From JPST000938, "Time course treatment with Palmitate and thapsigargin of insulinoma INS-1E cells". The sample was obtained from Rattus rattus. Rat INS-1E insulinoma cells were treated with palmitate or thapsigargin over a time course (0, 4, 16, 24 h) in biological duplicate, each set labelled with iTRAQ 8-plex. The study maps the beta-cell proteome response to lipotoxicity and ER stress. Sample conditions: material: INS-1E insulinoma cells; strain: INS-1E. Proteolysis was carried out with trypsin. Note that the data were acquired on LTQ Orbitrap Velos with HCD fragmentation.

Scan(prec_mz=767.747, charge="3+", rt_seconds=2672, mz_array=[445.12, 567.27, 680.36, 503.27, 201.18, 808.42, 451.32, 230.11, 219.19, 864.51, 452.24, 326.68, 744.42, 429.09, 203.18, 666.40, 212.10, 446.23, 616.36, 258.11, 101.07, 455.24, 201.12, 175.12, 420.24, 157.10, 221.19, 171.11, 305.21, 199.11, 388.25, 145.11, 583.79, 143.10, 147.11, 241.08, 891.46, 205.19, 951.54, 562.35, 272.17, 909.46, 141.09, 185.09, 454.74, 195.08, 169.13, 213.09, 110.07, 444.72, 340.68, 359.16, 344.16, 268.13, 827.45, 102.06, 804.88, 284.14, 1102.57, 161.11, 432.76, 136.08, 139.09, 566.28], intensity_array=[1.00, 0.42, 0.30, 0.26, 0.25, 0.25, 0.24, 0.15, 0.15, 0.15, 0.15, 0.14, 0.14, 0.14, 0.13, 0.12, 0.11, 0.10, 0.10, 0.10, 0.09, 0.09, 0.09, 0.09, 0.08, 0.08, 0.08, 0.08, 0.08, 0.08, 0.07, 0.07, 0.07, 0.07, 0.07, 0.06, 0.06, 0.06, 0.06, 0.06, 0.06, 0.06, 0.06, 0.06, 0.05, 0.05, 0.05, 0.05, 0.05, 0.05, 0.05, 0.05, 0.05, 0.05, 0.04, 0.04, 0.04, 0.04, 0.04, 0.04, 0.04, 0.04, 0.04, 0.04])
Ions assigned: 451.32 y1 +K[+304.2054], 666.40 y3 +SQ, 864.51 y5 +PT, 432.76 y5 2+, 951.54 y6 +S, 452.24 b1 +[+304.2054]-M[+15.9949], 567.27 b2 +D, 680.36 b3 +I, 808.42 b4 +Q, 909.46 b5 +T, 562.35 y2-NH3, 503.27 b2-CH4SO, 616.36 b3-CH4SO, 744.42 b4-CH4SO, 891.46 b5-H2O, 1102.57 b7-CH4SO, 359.16 internal TQE, 101.07 imm. Q, 102.06 imm. E, 305.21 tag ion
Suggested sequence: [+304.2054]-M[+15.9949]DIQTQEALSPTSQK[+304.2054]
Probability correct: 0.99
Modified residues: an iTRAQ 8-plex tag on the N-terminus, oxidation on M1 and an iTRAQ 8-plex tag on K15
Chemical formula: C83[13C]14H165N25[15N]2O34S
Intensity explained: 39%
Bond coverage: 9 of 14
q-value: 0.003
Measured neutral mass: 2300.219 Da